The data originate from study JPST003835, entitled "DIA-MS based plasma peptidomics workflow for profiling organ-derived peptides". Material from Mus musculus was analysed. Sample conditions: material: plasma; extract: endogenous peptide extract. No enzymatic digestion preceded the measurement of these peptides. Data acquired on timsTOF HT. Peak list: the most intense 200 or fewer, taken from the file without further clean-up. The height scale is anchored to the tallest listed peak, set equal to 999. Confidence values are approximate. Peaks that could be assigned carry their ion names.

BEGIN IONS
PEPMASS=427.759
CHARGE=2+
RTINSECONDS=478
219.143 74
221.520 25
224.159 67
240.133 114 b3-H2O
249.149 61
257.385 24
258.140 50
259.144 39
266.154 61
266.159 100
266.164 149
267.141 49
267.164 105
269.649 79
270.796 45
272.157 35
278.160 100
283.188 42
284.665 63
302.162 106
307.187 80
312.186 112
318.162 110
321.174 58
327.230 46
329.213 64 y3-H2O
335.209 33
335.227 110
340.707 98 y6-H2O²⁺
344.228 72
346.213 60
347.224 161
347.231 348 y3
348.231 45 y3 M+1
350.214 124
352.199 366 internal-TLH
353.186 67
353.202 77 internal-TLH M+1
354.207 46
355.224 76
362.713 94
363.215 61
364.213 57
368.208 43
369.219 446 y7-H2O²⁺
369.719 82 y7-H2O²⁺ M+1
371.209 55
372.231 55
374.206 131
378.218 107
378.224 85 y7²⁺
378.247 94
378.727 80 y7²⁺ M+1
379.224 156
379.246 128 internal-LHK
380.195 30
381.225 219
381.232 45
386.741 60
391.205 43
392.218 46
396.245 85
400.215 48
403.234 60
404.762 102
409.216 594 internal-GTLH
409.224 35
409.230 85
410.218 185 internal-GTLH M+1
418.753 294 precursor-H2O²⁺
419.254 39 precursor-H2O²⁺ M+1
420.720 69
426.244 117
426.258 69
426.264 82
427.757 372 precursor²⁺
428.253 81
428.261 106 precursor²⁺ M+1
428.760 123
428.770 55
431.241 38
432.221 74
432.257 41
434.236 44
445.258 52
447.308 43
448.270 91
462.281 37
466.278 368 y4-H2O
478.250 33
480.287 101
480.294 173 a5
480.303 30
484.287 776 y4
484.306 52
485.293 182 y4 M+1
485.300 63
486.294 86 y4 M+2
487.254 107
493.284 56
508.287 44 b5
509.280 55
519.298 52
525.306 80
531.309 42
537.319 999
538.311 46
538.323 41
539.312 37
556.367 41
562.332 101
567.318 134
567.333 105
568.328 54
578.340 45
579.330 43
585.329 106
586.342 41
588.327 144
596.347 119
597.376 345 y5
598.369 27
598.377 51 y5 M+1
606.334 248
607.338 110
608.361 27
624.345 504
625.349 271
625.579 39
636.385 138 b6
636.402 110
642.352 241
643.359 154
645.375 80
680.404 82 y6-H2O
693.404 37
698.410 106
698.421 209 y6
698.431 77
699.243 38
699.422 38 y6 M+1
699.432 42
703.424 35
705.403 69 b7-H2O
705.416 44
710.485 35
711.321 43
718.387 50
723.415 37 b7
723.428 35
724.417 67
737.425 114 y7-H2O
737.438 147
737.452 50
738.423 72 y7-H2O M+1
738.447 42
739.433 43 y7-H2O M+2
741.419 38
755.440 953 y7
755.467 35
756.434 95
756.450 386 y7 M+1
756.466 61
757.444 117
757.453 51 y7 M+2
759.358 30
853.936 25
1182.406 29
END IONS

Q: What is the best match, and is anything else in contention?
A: {"VGTLHKSL": "firm, 99%"}

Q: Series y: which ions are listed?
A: y3, y4, y5, y6 and y7.